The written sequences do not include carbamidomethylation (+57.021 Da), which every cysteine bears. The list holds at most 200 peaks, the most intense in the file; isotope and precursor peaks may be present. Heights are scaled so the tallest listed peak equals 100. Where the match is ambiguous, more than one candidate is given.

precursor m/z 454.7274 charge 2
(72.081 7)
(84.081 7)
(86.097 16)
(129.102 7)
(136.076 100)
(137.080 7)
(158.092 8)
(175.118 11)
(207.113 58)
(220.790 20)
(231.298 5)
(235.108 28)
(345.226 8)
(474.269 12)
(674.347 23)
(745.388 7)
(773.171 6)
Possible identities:
1. YAAEEGLR (firm)
Molecular formula: C39H61N11O14
Theoretical neutral mass: 907.4399 Da
Precursor error: +0.3 ppm
Share of listed intensity explained: 84%
Cleavages seen: 5 of 7
Protein: NADP-dependent glyceraldehyde-3-phosphate dehydrogenase (gapN, A0A0H2ZNN4)
Protein positions: 109-116
Protein's organism: Streptococcus pneumoniae
Precursor neutral mass: 907.440 Da
Labelled peaks: 86.097 immonium L/I; 136.076 immonium Y; 137.080 immonium Y isotope; 158.092 y1-NH3; 175.118 y1; 207.113 a2; 235.108 b2; 345.226 y3; 474.269 y4; 674.347 y6; 745.388 y7

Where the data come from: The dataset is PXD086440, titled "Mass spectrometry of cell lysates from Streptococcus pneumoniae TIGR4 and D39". Organisms in this study: Streptococcus pneumoniae TIGR4 and Streptococcus pneumoniae D39. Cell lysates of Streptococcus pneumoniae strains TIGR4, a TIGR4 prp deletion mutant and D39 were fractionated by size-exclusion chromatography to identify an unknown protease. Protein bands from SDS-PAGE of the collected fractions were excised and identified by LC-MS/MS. The protein sample was treated with trypsin for digestion. Analysis was carried out on Q Exactive HF.